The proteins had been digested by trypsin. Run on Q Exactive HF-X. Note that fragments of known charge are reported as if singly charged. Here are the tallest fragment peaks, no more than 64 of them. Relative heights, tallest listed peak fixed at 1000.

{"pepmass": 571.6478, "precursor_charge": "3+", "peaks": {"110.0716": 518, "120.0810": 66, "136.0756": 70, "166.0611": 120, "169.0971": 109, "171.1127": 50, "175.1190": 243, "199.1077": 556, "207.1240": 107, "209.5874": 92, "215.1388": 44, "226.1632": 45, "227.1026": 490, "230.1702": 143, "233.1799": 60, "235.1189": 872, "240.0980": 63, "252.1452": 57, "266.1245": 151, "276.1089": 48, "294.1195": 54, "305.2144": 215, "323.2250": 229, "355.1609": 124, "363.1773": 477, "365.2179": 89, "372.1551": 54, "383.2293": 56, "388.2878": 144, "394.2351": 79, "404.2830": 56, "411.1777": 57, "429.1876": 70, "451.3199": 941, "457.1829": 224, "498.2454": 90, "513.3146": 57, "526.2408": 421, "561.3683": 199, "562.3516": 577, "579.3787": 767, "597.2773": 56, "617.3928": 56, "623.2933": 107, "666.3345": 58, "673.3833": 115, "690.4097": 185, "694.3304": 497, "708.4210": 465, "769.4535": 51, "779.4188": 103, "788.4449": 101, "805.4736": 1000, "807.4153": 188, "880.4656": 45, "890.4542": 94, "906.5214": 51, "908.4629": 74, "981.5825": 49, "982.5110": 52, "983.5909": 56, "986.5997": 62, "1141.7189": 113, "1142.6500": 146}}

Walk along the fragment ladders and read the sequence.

In neutral form, the 3+ precursor at m/z 571.6478 has a mass of 1711.922 Da.

y ladder from the C-terminus, baseline water + proton = 19.018:
y1 451.3199: +432.3021 = K(+304.21)
y2 579.3787: +128.0588 = Q
y3 708.4210: +129.0423 = E
y4 805.4736: +97.0526 = P
y5 906.5214: +101.0478 = T
From the last y ion to the whole peptide (MH+): 806.41 = an unresolved gap

Series: b; read from: N-terminus; start: a proton (1.007):
b2 235.1189: +234.1116 = a gap consistent with A + Y, or F + S, or H + P
b3 363.1773: +128.0584 = Q
b4 526.2408: +163.0635 = Y
b5 623.2933: +97.0525 = P
b6 694.3304: +71.0371 = A
b7 807.4153: +113.0849 = L/I
b8 908.4629: +101.0476 = T

From these steps alone: {234.1116}QYPALTPEQK[+304.2071]. Each L may be isoleucine.

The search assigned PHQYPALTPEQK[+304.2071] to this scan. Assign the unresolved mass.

PH weighs 234.112, for the gap of 234.1116.
Its calculated mass is 1711.922 Da, and the precursor gives 1711.922.

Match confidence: near certain
Identified fragments:
451.3199 → y(1)
226.1632 → y(1)^2
579.3787 → y(2)
708.4210 → y(3)
805.4736 → y(4)
906.5214 → y(5)
235.1189 → b(2)
363.1773 → b(3)
526.2408 → b(4)
623.2933 → b(5)
694.3304 → b(6)
807.4153 → b(7)
908.4629 → b(8)
561.3683 → y(2)-H2O
562.3516 → y(2)-NH3
690.4097 → y(3)-H2O
788.4449 → y(4)-NH3
394.2351 → y(4)-H2O^2
890.4542 → b(8)-H2O
207.1240 → a(2)
498.2454 → a(4)
666.3345 → a(6)
779.4188 → a(7)
880.4656 → a(8)
169.0971 → internal-PA
171.1127 → internal-TP-CO
199.1077 → internal-TP
215.1388 → internal-LT
227.1026 → internal-PE
266.1245 → internal-HQ
355.1609 → internal-PEQ
383.2293 → internal-PALT
429.1876 → internal-HQY
110.0716 → imm. H
136.0756 → imm. Y
305.2144 → intact tag